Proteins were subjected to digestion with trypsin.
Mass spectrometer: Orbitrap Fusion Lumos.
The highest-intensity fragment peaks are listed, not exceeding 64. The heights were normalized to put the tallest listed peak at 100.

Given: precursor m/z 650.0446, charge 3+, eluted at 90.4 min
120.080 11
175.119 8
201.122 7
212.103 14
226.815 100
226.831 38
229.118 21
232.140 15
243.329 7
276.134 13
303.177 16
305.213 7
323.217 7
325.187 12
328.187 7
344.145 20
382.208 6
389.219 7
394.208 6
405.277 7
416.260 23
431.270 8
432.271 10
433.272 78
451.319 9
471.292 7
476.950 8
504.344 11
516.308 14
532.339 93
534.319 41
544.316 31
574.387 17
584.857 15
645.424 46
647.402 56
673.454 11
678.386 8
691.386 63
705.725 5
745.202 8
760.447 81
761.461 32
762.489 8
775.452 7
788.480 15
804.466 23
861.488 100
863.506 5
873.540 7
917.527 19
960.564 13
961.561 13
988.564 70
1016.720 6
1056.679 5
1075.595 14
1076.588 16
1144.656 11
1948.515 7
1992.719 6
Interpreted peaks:
imm(F) 120.080
y1 175.119
int(ID-CO) 201.122
int(ID) 229.118
y2 232.140
int(FQ) 276.134
y3 303.177
whole tag 305.213
int(VID) 328.187
int(DLD) 344.145
int(LFQ) 389.219
a1 405.277
y4 416.260
b1 433.272
a2 504.344
b2 532.339
y5 544.316
b3 645.424
y6 691.386
b4 760.447
y7 804.466
y8 861.488
b5 873.540
y9 960.564
y9 iso1 961.561
b6 988.564
y10 1075.595
b8 1144.656
Peptide candidates:
#1 [TMTpro]-QVIDLDVGLFQLAGR: secure
Modified residues: a TMTpro tag on the N-terminus; Molecular formula: C82[13C]7H147N21[15N]2O25; Monoisotopic mass: 1947.1114 Da; Precursor mass error: +0.3 ppm; Bonds covered: 14 of 14; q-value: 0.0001